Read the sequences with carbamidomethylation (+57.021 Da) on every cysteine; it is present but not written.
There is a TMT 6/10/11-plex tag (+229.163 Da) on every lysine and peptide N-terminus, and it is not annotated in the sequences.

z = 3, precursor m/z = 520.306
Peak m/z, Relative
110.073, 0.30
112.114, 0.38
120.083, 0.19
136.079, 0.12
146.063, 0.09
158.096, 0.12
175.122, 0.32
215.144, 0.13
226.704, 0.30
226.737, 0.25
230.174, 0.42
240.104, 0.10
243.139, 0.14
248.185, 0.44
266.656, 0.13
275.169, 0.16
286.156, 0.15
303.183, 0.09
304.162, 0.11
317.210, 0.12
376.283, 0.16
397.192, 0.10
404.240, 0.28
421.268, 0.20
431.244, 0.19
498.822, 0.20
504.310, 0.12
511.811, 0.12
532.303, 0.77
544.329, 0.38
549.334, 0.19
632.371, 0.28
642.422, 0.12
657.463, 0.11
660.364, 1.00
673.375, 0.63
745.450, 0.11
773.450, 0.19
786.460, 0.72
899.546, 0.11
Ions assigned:
y1 +R 175.122
y2 +Q 303.183
y3 +Q 431.244
y4 +I 544.329
y5 +E 673.375
y6 +L 786.460
y7 +I 899.546
b1 +S 317.210
b2 +S 404.240
b3 +Q 532.303
b4 +Q 660.364
b5 +I 773.450
y1-NH3 158.096
y2-NH3 286.156
a3 504.310
a4 632.371
a5 745.450
int LE-CO 215.144
int LE 243.139
intact tag 230.174
Top candidate: SSQQILEIQQR
Estimated confidence: 0.99
Modified residues: only the fixed ones
Theoretical neutral mass: 1557.8678 Da
Backbone bonds with an ion: 10 of 10
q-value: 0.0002
Measured neutral mass: 1557.896 Da
Order not fixed by the main ion series: none

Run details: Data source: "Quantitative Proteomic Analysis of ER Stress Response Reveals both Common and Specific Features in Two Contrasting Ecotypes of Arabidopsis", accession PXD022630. This sample is of Arabidopsis thaliana origin. The study compares the proteome response to endoplasmic reticulum stress, induced by tunicamycin, in seedlings of two Arabidopsis ecotypes (Col and Ler) differing in stress sensitivity, with a bzip28 bzip60 double mutant in the Col background as a further control. Untreated and treated seedlings were analysed in three biological replicates using TMT isobaric labelling, so each run holds a mix of conditions. Sample details: material: whole seedlings. The digesting enzyme was trypsin. Instrument used: Q Exactive. Fragmentation used: HCD.